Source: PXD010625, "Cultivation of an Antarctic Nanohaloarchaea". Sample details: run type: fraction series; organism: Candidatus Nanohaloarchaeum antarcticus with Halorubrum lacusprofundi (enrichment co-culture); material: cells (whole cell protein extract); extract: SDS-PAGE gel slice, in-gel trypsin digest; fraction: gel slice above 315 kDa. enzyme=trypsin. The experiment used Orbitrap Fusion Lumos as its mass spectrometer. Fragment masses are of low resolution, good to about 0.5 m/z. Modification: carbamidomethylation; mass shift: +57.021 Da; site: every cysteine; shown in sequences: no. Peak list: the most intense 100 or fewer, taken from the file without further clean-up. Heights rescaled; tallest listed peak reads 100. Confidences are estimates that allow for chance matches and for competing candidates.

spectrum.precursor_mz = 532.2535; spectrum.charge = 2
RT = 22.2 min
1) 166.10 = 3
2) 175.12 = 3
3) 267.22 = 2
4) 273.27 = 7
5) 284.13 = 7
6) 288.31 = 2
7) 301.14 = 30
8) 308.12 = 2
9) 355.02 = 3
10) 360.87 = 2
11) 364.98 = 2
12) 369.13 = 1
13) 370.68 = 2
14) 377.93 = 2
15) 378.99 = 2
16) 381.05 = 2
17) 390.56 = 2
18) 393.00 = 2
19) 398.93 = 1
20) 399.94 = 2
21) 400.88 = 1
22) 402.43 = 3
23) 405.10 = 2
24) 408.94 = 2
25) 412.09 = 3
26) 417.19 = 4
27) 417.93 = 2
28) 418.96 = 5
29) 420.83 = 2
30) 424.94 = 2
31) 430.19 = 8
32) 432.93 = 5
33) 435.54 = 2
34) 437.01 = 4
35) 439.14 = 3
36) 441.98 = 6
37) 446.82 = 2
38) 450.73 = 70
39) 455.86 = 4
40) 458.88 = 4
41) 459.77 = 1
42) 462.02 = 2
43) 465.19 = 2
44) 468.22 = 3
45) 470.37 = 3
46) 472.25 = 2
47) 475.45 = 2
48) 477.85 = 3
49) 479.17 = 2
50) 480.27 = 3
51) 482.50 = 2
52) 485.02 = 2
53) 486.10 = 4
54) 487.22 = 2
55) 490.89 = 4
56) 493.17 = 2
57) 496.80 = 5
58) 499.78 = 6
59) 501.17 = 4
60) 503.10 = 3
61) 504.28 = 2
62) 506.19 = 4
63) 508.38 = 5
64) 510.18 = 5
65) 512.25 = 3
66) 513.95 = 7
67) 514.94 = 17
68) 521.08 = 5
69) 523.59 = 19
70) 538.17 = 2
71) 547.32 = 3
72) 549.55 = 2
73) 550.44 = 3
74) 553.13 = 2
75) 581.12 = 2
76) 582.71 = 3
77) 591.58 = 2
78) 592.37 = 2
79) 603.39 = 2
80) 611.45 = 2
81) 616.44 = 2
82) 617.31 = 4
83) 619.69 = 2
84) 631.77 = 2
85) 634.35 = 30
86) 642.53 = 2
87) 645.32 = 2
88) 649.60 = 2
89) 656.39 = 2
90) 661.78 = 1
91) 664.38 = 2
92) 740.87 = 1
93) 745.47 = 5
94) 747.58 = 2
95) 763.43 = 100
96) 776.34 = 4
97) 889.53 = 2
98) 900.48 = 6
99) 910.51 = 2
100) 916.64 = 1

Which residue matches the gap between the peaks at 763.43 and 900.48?
Gap: 137.05 | Match: histidine (H) | Residue mass: 137.06

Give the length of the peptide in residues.
A total of 8 residues.

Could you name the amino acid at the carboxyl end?
R, arginine.

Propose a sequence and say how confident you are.
#1 YHESQMIR - confident

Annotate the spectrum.
175.12: y1, 301.14: b2, 412.09: b3-H2O, 430.19: b3, 450.73: y7 2+, 523.59: precursor-H2O 2+, 547.32: y4, 634.35: y5, 745.47: y6-H2O, 763.43: y6, 776.34: b6, 900.48: y7

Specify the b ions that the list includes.
b2, b3 and b6.

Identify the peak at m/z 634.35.
The ion y5 accounts for m/z 634.35: the last 5 residues (SQMIR), charge 1+.

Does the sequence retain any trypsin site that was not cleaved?
No missed sites.